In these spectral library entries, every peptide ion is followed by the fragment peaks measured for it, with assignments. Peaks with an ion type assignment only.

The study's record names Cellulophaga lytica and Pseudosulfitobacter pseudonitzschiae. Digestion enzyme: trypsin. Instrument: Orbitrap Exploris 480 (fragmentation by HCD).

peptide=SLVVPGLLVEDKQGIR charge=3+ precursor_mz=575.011
[
155.081 / 63 int PG
173.129 / 374 a2
201.124 / 336 b2
268.166 / 135 int PGL
300.192 / 217 b3
381.250 / 103 b4-H2O
480.320 / 50 int PGLLV
529.309 / 48 y9 2+
601.376 / 60 y5
614.361 / 60 y11 2+
662.883 / 999 y12 2+
712.419 / 179 y13 2+
716.406 / 49 y6
845.448 / 187 y7
944.516 / 205 y8
1057.600 / 137 y9
1324.765 / 66 y12
]
Match probability: 0.99

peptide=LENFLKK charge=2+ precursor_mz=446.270
[
120.081 / 204 Imm-F
129.102 / 510 y1-H2O
130.086 / 149 y1-NH3
147.113 / 292 y1
215.139 / 710 a2
243.134 / 358 b2
275.208 / 349 y2
388.293 / 262 y3
437.759 / 188 p-NH3 2+
504.246 / 129 b4
535.361 / 188 y4
649.404 / 999 y5
761.426 / 127 y6-NH3
778.446 / 982 y6
]
Match probability: 0.99

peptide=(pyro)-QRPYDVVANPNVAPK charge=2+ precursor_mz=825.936
[
129.102 / 128 y1-H2O
147.113 / 125 y1
184.108 / 42 int NP-CO
212.103 / 164 int NP
226.155 / 151 y2-H2O
244.166 / 999 y2
268.140 / 163 b2
311.172 / 67 int PNV
315.203 / 302 y3
382.209 / 62 int VANP
414.272 / 40 y4
456.733 / 52 b8 2+
562.279 / 41 b10 2+
610.788 / 114 b11-NH3 2+
619.302 / 65 b11 2+
625.367 / 158 y6
643.284 / 284 b5
660.321 / 43 b12-NH3 2+
668.836 / 217 b12 2+
695.841 / 42 b13-NH3 2+
739.410 / 43 y7
742.351 / 97 b6
810.446 / 69 y8
817.418 / 125 p-NH3 2+
841.421 / 164 b7
909.518 / 45 y9
912.458 / 191 b8
1008.586 / 151 y10
1026.501 / 650 b9
1237.596 / 240 b11
1308.672 / 184 a12
1336.666 / 241 b12
1379.708 / 202 a13
1383.728 / 93 y13
1407.704 / 819 b13
]
Match probability: 0.99

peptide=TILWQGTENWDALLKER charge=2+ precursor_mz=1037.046
[
159.091 / 249 Imm-W
175.119 / 200 y1
187.144 / 305 a2
199.180 / 129 int IL-CO
215.139 / 567 b2
227.175 / 209 int IL
300.171 / 185 int LW
304.162 / 119 y2
315.145 / 134 int WQ
328.223 / 476 b3
432.256 / 194 y3
514.304 / 197 b4
545.342 / 154 y4
729.462 / 332 y6
771.883 / 263 y13-NH3 2+
780.397 / 185 y13 2+
844.492 / 174 y7
864.923 / 122 y14-NH3 2+
873.435 / 482 y14 2+
929.975 / 484 y15 2+
1028.533 / 205 p-NH3 2+
1030.568 / 167 y8
1144.606 / 256 y9
1273.662 / 171 y10
1374.695 / 196 y11
1431.725 / 999 y12
1542.760 / 209 y13-NH3
1559.780 / 400 y13
1745.866 / 167 y14
]
Match probability: 0.99